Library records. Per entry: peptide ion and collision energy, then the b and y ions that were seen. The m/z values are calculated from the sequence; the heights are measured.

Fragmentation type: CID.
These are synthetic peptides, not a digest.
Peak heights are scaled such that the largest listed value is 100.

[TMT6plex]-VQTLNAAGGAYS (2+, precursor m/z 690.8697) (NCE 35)
269.113, 32 [y2+]
329.239, 9 [b1+]
454.193, 23 [y5+]
457.297, 9 [b2+]
525.230, 23 [y6+]
596.267, 14 [y7+]
671.429, 36 [b4+]
710.310, 18 [y8+]
785.472, 18 [b5+]
856.509, 36 [b6+]
924.442, 5 [y10+]
927.546, 64 [b7+]
984.568, 18 [b8+]
1041.589, 18 [b9+]
1112.626, 100 [b10+]

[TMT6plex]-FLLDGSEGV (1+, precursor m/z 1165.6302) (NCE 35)
377.239, 7 [b1+]
490.323, 14 [b2+]
603.407, 14 [b3+]
718.434, 100 [b4+]
775.455, 8 [b5+]
789.399, 1 [y8+]
862.487, 17 [b6+]
991.530, 40 [b7+]
1048.551, 16 [b8+]

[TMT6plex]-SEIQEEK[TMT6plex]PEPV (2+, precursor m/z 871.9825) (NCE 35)
317.202, 1 [b1+]
441.234, 1 [y4+]
446.245, 10 [b2+]
559.329, 6 [b3+]
651.869, 28 [b7++]
687.387, 7 [b4+]
700.395, 6 [b8++]
713.885, 2 [y10++]
764.917, 100 [b9++]
798.492, 10 [y5+]
813.443, 4 [b10++]
816.430, 10 [b5+]
927.535, 6 [y6+]
945.473, 14 [b6+]
1056.578, 4 [y7+]
1184.636, 4 [y8+]
1297.720, 4 [y9+]
1302.731, 9 [b7+]
1426.763, 1 [y10+]
1528.826, 1 [b9+]

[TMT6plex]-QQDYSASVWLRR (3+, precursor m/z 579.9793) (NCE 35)
175.119, 11 [y1+]
315.695, 3 [y4++]
331.220, 2 [y2+]
358.229, 9 [b1+]
365.230, 4 [y5++]
408.746, 10 [y6++]
444.304, 11 [y3+]
486.287, 9 [b2+]
487.780, 4 [y8++]
569.312, 92 [y9++]
601.314, 100 [b3+]
626.825, 5 [y10++]
630.383, 12 [y4+]
690.855, 11 [y11++]
729.452, 3 [y5+]
764.378, 12 [b4+]
782.409, 82 [b11++]
816.484, 1 [y6+]
851.410, 8 [b5+]
887.521, 1 [y7+]
922.447, 7 [b6+]
1009.479, 5 [b7+]
1108.547, 4 [b8+]
1137.616, 1 [y9+]
1294.627, 2 [b9+]
1407.711, 2 [b10+]

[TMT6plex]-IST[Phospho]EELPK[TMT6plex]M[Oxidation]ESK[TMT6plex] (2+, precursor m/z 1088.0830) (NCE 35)
343.254, 3 [b1+]
376.276, 12 [y1+]
430.286, 6 [b2+]
463.308, 17 [y2+]
592.350, 2 [y3+]
597.352, 2 [y6++]
611.300, 1 [b3+]
653.894, 1 [y7++]
718.894, 3 [b8++]
739.386, 3 [y4+]
740.343, 8 [b4+]
782.936, 4 [y9++]
792.411, 2 [b9++]
856.933, 11 [b10++]
869.385, 28 [b5+]
900.449, 100 [b11++]
916.959, 7 [y11++]
982.470, 50 [b6+]
1079.522, 2 [b7+]
1096.644, 2 [y5+]
1193.696, 63 [y6+]
1306.781, 23 [y7+]
1435.823, 12 [y8+]
1436.780, 8 [b8+]
1564.866, 15 [y9+]
1583.816, 4 [b9+]
1712.858, 3 [b10+]
1832.912, 3 [y11+]

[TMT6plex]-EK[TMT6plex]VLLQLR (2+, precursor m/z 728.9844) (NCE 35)
288.203, 4 [y2+]
359.213, 10 [b1+]
416.262, 13 [y3+]
464.815, 30 [b4++]
521.357, 42 [b5++]
529.346, 18 [y4+]
549.882, 66 [y7++]
585.387, 100 [b6++]
641.929, 53 [b7++]
642.430, 48 [y5+]
716.471, 14 [b2+]
741.498, 13 [y6+]
815.539, 19 [b3+]
928.623, 28 [b4+]
1041.707, 27 [b5+]
1098.756, 16 [y7+]
1169.766, 28 [b6+]
1282.850, 35 [b7+]

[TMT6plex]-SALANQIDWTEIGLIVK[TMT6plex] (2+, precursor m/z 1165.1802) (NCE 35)
376.276, 24 [y1+]
388.239, 8 [b2+]
475.344, 25 [y2+]
501.323, 17 [b3+]
572.361, 14 [b4+]
588.428, 16 [y3+]
686.403, 13 [b5+]
701.512, 8 [y4+]
758.534, 43 [y5+]
814.462, 35 [b6+]
871.618, 30 [y6+]
915.022, 1 [y14++]
927.546, 27 [b7+]
1000.660, 18 [y7+]
1042.573, 100 [b8+]
1101.708, 33 [y8+]
1228.652, 23 [b9+]
1287.787, 64 [y9+]
1329.700, 14 [b10+]
1402.814, 38 [y10+]
1458.743, 22 [b11+]
1515.898, 20 [y11+]
1571.827, 28 [b12+]
1628.848, 8 [b13+]
1643.957, 7 [y12+]
1741.932, 22 [b14+]
1758.000, 13 [y13+]
1829.037, 12 [y14+]
1855.016, 15 [b15+]
1942.121, 2 [y15+]
1954.085, 16 [b16+]

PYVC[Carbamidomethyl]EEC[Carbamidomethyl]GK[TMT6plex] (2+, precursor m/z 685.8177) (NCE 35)
261.123, 31 [b2+]
360.192, 24 [b3+]
361.689, 6 [y4++]
376.276, 15 [y1+]
426.210, 1 [y5++]
433.297, 46 [y2+]
506.225, 22 [y6++]
520.222, 15 [b4+]
555.760, 28 [y7++]
593.328, 75 [y3+]
637.291, 16 [y8++]
649.265, 27 [b5+]
722.370, 64 [y4+]
778.308, 23 [b6+]
851.413, 51 [y5+]
938.338, 13 [b7+]
995.360, 8 [b8+]
1011.444, 100 [y6+]
1110.512, 42 [y7+]
1273.575, 2 [y8+]

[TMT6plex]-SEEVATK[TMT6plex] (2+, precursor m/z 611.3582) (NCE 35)
317.202, 12 [b1+]
376.276, 51 [y1+]
446.245, 56 [b2+]
477.323, 52 [y2+]
548.361, 100 [y3+]
575.287, 91 [b3+]
647.429, 66 [y4+]
674.356, 70 [b4+]
745.393, 34 [b5+]
776.472, 52 [y5+]
846.441, 35 [b6+]
905.514, 29 [y6+]